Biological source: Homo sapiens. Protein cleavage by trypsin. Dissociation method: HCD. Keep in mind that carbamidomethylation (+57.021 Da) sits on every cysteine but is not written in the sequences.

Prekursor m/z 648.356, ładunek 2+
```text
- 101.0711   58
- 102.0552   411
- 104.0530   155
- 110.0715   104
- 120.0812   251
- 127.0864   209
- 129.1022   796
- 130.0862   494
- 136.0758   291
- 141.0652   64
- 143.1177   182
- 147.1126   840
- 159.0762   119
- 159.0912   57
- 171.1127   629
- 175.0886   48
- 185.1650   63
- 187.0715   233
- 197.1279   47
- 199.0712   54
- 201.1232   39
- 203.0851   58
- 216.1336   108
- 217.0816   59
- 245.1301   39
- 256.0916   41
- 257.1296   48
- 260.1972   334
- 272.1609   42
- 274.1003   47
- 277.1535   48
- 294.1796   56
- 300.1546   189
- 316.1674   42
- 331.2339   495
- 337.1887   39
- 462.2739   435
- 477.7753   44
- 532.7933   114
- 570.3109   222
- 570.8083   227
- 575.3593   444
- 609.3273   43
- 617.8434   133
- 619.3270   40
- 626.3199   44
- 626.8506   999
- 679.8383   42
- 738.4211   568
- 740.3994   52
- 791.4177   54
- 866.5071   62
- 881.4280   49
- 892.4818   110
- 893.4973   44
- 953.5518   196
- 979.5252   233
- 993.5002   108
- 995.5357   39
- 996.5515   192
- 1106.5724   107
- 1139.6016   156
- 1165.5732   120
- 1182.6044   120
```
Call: (+43.01)-LGESKYLMALK
Confidence: very likely
Alternative assignments: LGESK(+43.01)YLMALK [long shot]
The site of the modification is ambiguous.
Elemental formula: C58H98N14O17S; Calculated monoisotopic mass: 1294.6955 Da; Matched intensity: 60%; Backbone bonds with an ion: 9 of 10; Protein match: Methionine aminopeptidase 2 (METAP2, P50579); Residues: 423-433; Taxon: Homo sapiens; Observed mass: 1294.697 Da; Order not fixed by the main ion series: G2-E3
Ions assigned for the first candidate: y_1 at 147.1126, y_2 at 260.1972, y_3 at 331.2339, y_4 at 462.2739, y_5 at 575.3593, y_6 at 738.4211, y_7 at 866.5071, y_8 at 953.5518, y_10 at 1139.6016, y_10++ at 570.3109, y_1-NH3 at 130.0862, y_9-H2O++ at 532.7933, a_1 at 129.1022, GE-CO internal at 159.0762, MA-CO internal at 175.0886, GE internal at 187.0715, ES-H2O internal at 199.0712, MA internal at 203.0851, SK internal at 216.1336, ES internal at 217.0816, LM internal at 245.1301, YL internal at 277.1535, LMA internal at 316.1674, immonium E at 102.0552, immonium M at 104.0530, immonium Y at 136.0758, y_10++ isotope at 570.8083